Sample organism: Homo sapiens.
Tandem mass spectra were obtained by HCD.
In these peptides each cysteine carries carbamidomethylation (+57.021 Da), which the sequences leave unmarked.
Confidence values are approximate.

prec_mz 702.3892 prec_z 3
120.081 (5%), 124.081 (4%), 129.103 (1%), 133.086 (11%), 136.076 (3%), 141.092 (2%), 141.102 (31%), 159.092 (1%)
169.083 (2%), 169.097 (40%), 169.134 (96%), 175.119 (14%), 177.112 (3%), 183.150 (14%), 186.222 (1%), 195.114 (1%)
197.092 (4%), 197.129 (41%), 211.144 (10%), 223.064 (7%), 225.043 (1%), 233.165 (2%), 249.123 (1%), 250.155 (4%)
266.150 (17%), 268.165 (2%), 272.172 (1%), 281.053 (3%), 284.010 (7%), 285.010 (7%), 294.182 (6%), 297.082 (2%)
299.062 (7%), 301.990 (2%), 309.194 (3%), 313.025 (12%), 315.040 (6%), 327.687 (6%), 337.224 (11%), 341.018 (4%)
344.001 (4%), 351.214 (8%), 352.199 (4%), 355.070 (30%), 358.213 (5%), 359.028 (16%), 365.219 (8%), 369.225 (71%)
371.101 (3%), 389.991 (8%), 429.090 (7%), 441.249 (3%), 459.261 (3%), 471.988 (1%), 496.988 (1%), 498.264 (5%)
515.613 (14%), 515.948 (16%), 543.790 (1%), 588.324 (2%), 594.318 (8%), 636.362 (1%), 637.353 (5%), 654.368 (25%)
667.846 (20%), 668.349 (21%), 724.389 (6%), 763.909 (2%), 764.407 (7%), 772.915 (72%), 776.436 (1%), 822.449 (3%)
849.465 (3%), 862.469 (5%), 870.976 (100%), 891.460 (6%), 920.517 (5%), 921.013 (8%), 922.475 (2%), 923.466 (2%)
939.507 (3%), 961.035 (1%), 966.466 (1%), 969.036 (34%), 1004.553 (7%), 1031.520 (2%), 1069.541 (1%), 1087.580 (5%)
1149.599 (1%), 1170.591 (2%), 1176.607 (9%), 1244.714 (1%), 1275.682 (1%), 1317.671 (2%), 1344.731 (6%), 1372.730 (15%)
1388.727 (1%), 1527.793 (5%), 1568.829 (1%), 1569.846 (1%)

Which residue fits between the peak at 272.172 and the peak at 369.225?
A gap of 97.053 fits proline (P), residue mass 97.053.

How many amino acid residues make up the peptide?
19 residues long.

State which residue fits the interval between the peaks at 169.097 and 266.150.
Delta = 97.053; match: proline (P) (residue mass 97.053).

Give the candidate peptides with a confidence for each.
* PAPVPVPLFTFGLDREPPR (99%)

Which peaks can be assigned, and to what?
175.119 -> y1 | 272.172 -> y2 | 369.225 -> y3 | 498.264 -> y4 | 654.368 -> y5 | 327.687 -> y5^2 | 939.507 -> y8 | 543.790 -> y9^2 | 594.318 -> y10^2 | 667.846 -> y11^2 | 724.389 -> y12^2 | 772.915 -> y13^2 | 822.449 -> y14^2 | 870.976 -> y15^2 | 920.517 -> y16^2 | 969.036 -> y17^2 | 1004.553 -> y18^2 | 169.097 -> b2 | 266.150 -> b3 | 365.219 -> b4 | 351.214 -> y3-18 | 352.199 -> y3-17 | 636.362 -> y5-18 | 922.475 -> y8-17 | 1069.541 -> y9-17 | 1170.591 -> y10-17 | 1317.671 -> y11-17 | 1527.793 -> y13-17 | 763.909 -> y13-18^2 | 764.407 -> y13-17^2 | 862.469 -> y15-17^2 | 141.102 -> a2 | 337.224 -> a4 | 169.134 -> internal PV-28 | 183.150 -> internal PL-28 | 195.114 -> internal PP | 197.129 -> internal PV | 211.144 -> internal PL | 249.123 -> internal FT | 268.165 -> internal APV | 294.182 -> internal PVP | 358.213 -> internal PLF | 459.261 -> internal PLFT | 120.081 -> imm(F) | 668.349 -> y11^2+i | 921.013 -> y16^2+i